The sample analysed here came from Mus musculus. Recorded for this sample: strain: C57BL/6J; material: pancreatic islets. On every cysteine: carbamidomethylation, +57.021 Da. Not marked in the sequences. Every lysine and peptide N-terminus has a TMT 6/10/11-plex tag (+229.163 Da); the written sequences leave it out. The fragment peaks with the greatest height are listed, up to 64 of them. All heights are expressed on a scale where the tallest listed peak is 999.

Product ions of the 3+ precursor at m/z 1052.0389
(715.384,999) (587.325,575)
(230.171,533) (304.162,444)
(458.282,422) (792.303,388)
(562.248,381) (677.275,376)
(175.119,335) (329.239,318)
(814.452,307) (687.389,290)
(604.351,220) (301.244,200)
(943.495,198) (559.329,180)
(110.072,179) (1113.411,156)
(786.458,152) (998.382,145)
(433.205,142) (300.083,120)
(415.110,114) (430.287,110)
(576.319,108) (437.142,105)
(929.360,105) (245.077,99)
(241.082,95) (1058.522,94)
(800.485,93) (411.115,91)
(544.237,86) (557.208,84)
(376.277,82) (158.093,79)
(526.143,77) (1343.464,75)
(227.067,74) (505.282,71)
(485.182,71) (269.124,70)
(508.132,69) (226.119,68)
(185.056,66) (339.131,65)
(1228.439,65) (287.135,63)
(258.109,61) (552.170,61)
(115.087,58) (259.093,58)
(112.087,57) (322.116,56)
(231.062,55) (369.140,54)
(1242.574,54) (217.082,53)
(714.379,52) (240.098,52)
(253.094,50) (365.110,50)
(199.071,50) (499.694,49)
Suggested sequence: VEEQVEDS[Phospho]DDEEDDDS[Phospho]HDDEEER, 99%
Error: +4.1 ppm | Bond coverage: 14 of 22 | Protein: RNA-binding protein 28 (Rbm28, Q8CGC6) | Residues: 224-246 | Organism: Mus musculus | Precursor neutral mass: 3153.095 Da
What each peak is: y1 175.119, y2 304.162, y3 433.205, y4 562.248, y5 677.275, y6 792.303, y7 929.360, b1 329.239, b2 458.282, b3 587.325, b4 715.384, b5 814.452, b6 943.495, b7 1058.522, y1-NH3 158.093, y2-NH3 287.135, y4-H2O 544.237, y8-H3PO4 998.382, y8-H3PO4++ 499.694, y9-H3PO4 1113.411, y9-H3PO4++ 557.208, y10-H3PO4 1228.439, y11-H3PO4 1343.464, b9-H3PO4 1242.574, a1 301.244, a2 430.287, a3 559.329, a4 687.389, a5 786.458, int. ED-CO 217.082, int. ED-H2O 227.067, int. DD 231.062, int. EQ-H2O 240.098, int. EE-H2O 241.082, int. ED 245.077, int. HD 253.094, int. EQ 258.109, int. EE 259.093, immonium H 110.072, immonium R-NH3 112.087, intact tag 230.171